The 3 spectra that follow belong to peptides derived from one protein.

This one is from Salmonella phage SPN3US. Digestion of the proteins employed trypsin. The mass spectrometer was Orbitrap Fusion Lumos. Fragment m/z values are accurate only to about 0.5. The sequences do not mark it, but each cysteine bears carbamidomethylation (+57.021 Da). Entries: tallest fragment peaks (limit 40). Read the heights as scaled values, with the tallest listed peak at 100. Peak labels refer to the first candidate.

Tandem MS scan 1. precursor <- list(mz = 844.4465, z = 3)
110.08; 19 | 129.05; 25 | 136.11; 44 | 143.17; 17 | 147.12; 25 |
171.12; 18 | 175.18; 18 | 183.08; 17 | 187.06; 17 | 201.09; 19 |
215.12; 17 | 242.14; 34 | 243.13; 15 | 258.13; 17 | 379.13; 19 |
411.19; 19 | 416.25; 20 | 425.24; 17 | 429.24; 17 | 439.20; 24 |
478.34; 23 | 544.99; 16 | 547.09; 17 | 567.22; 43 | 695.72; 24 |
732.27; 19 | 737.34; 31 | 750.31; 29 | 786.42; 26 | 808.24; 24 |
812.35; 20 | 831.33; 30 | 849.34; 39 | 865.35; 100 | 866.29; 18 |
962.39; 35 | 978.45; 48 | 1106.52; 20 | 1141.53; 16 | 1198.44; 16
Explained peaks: 110.08 H immonium | 129.05 y1-H2O | 136.11 Y immonium | 147.12 y1 | 171.12 b2 | 242.14 b3 | 258.13 y2-H2O | 379.13 b4 | 425.24 b9(2+) | 439.20 y3 | 478.34 b5 | 567.22 y5 | 695.72 b15(2+) | 732.27 b8-H2O | 737.34 y7 | 750.31 b8 | 808.24 y8 | 831.33 b9-H2O | 849.34 b9 | 865.35 y9 | 866.29 y9 13C | 962.39 b10 | 978.45 y10 | 1106.52 b12 | 1141.53 y11 | 1198.44 y12
Match: AVAHVGNTVISGLNGYIGAGIGAYEK
ID confidence: 99%

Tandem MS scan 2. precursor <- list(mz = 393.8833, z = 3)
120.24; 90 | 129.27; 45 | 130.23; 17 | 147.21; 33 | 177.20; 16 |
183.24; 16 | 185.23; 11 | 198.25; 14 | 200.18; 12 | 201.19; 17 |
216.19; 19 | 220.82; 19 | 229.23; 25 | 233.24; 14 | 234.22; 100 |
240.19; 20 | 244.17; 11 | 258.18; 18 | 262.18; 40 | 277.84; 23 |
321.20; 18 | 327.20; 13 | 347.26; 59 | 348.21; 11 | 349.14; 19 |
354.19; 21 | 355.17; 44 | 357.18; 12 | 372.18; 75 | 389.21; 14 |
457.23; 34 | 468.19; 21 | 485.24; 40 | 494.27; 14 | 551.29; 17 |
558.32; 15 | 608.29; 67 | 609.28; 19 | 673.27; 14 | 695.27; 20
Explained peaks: 120.24 F immonium | 147.21 y1 | 234.22 y2 | 240.19 b2-H2O | 258.18 b2 | 277.84 b5-H2O(2+) | 347.26 y3 | 354.19 b3-H2O | 355.17 b3-NH3 | 372.18 b3 | 485.24 b4 | 494.27 y4 | 551.29 y5 | 608.29 y6 | 609.28 y6 13C | 695.27 y7
Match: KENISGGFISK
ID confidence: 99%

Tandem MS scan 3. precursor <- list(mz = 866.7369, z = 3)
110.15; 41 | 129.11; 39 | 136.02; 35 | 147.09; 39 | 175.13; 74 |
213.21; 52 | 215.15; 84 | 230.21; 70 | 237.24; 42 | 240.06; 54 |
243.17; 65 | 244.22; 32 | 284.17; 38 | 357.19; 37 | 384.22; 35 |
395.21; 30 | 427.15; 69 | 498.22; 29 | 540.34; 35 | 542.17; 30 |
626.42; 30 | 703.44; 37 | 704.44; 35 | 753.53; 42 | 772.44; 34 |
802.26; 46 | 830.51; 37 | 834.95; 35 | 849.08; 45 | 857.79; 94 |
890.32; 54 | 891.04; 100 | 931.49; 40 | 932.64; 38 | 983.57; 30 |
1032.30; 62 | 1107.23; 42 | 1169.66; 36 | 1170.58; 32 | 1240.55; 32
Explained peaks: 110.15 H immonium | 175.13 y1 | 215.15 a2 | 243.17 b2 | 357.19 b3 | 703.44 y6 | 802.26 b7-NH3 or y7 | 931.49 y8 | 983.57 b18(2+) | 1169.66 y10 | 1170.58 y10 13C | 1240.55 y11
Match: IENGEEM(+15.99)PEEAIAHTEVAQESIR
ID confidence: 99%

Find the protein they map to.
Uncharacterized protein (SPN3US_0053, G5DEE6).

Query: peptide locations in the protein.
IENGEEMPEEAIAHTEVAQESIR (76-98), KENISGGFISK (182-192), AVAHVGNTVISGLNGYIGAGIGAYEK (397-422).

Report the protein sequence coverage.
60 of 425 residues (14%).